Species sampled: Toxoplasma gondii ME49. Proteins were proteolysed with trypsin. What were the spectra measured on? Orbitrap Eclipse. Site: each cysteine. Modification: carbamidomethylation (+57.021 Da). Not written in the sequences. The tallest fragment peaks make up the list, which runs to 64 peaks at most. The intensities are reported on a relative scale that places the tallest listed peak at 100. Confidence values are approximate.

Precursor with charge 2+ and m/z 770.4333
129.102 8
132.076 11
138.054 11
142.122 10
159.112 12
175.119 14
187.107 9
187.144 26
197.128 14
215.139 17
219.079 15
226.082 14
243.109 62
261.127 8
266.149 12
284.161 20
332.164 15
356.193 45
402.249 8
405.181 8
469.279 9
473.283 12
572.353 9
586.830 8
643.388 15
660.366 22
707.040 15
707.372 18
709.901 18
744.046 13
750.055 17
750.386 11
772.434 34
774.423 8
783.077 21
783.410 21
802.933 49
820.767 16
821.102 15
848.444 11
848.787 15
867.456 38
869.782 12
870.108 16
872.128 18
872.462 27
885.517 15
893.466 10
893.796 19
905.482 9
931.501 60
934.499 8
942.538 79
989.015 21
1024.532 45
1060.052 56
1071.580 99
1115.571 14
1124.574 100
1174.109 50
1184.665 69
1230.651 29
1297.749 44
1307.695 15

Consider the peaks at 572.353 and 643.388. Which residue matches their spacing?
The gap is 71.035, which matches alanine (A), residue mass 71.037.

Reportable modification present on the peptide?
Modifications to report: none.

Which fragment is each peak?
175.119: y1 +R; 402.249: y4 +GAV; 473.283: y5 +A; 572.353: y6 +V; 643.388: y7 +A; 772.434: y8 +E; 885.517: y9 +I; 942.538: y10 +G; 1071.580: y11 +E; 1184.665: y12 +L; 1297.749: y13 +L; 243.109: b2 +NQ; 356.193: b3 +L; 469.279: b4 +L; 226.082: b2-NH3

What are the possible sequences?
NQLLEGIEAVAGAVR
Posterior probability: 90%
Next best: -